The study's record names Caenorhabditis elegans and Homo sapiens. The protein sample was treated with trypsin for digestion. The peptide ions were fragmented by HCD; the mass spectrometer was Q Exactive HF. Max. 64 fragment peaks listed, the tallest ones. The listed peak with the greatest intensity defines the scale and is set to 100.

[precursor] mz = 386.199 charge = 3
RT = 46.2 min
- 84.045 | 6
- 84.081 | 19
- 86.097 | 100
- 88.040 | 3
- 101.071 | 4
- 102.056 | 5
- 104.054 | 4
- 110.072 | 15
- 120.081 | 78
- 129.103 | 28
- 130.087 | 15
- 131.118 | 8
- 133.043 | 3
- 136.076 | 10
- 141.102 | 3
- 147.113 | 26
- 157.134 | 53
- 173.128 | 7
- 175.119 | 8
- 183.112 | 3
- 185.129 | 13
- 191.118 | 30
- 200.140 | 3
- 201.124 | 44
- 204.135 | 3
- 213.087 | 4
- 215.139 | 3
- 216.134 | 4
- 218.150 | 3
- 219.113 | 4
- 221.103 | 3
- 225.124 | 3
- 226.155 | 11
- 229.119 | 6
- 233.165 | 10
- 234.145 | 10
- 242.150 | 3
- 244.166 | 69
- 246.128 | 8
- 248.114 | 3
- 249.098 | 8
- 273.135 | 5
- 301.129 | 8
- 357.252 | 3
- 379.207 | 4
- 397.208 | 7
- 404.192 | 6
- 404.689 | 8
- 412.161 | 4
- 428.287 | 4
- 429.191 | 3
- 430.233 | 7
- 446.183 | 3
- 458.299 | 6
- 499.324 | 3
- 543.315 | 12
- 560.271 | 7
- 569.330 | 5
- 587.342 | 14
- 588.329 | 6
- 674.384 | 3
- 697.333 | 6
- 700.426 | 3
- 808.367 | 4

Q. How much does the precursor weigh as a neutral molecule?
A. 1155.575 Da, which is the difference m/z − 1.00728 multiplied by 3.

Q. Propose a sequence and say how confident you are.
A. AFIQHYYSK, probability 99%

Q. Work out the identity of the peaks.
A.
86.097  imm(L/I)
120.081  imm(F)
191.118  a2
129.103  y1-H2O
147.113  y1
84.081  imm(K-NH3)
130.087  y1-NH3
110.072  imm(H)
136.076  imm(Y)
234.145  y2
301.129  int HY
404.689  y6-NH3²⁺
397.208  y3
560.271  y4
84.045  imm(Q-NH3)
404.192  y6-H2O²⁺
697.333  y5
273.135  int HY-CO
219.113  b2
101.071  imm(Q)
379.207  int IQH
216.134  y2-H2O
808.367  y6-NH3
242.150  int IQ
429.191  int QHY

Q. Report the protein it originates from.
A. Probable nuclear transport factor 2 (ran-4, Q21735, Caenorhabditis elegans), residues 13 to 21.

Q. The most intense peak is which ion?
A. The annotation at m/z 86.097 is imm(L/I), which stands for the immonium ion of leucine or isoleucine.

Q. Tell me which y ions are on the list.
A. y1, y2, y3, y4 and y5.

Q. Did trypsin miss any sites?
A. There are none.